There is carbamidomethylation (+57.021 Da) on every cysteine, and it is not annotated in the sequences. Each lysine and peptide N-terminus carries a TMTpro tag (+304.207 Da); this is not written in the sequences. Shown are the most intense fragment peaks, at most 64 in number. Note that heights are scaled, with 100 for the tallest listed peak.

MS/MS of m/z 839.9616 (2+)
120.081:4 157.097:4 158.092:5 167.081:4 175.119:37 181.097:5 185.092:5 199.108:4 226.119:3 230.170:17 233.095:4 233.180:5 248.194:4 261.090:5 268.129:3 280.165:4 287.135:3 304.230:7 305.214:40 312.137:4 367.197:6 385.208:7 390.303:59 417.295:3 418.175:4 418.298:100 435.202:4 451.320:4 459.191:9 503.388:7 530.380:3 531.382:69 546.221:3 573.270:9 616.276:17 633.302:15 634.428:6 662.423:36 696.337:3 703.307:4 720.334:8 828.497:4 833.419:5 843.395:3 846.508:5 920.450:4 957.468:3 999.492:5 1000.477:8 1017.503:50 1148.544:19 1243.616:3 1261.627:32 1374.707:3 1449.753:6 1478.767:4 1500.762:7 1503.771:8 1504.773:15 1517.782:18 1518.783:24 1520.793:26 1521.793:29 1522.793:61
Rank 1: ILMPSLSPTMER - 99%
Modifications: only the fixed ones
Matched intensity: 67%
Bond coverage: 9 of 11
Measured neutral mass: 1677.909 Da
Order not fixed by the main ion series: P8-T9, M10-E11
Peak identities:
m/z 157.097: PS-CO internal
m/z 158.092: y(1)-NH3
m/z 167.081: PS-H2O internal
m/z 175.119: y(1)
m/z 181.097: PT-H2O internal
m/z 185.092: PS internal
m/z 199.108: PT internal
m/z 233.095: TM internal
m/z 261.090: ME internal
m/z 287.135: y(2)-NH3
m/z 305.214: intact tag
m/z 385.208: PSLS internal
m/z 390.303: a(1)
m/z 418.175: y(3)-NH3
m/z 418.298: b(1)
m/z 435.202: y(3)
m/z 459.191: PTME internal
m/z 503.388: a(2)
m/z 531.382: b(2)
m/z 616.276: y(5)-NH3
m/z 633.302: y(5)
m/z 634.428: a(3)
m/z 662.423: b(3)
m/z 703.307: y(6)-NH3
m/z 720.334: y(6)
m/z 828.497: b(5)-H2O
m/z 833.419: y(7)
m/z 846.508: b(5)
m/z 920.450: y(8)
m/z 999.492: y(9)-H2O
m/z 1000.477: y(9)-NH3
m/z 1017.503: y(9)
m/z 1148.544: y(10)
m/z 1243.616: y(11)-H2O
m/z 1261.627: y(11)

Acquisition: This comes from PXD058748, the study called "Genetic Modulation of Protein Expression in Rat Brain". The sample was obtained from Rattus norvegicus. Conditions of this sample: material: whole brain. The proteins were cleaved with trypsin. Instrument: Orbitrap Fusion; fragmentation: HCD.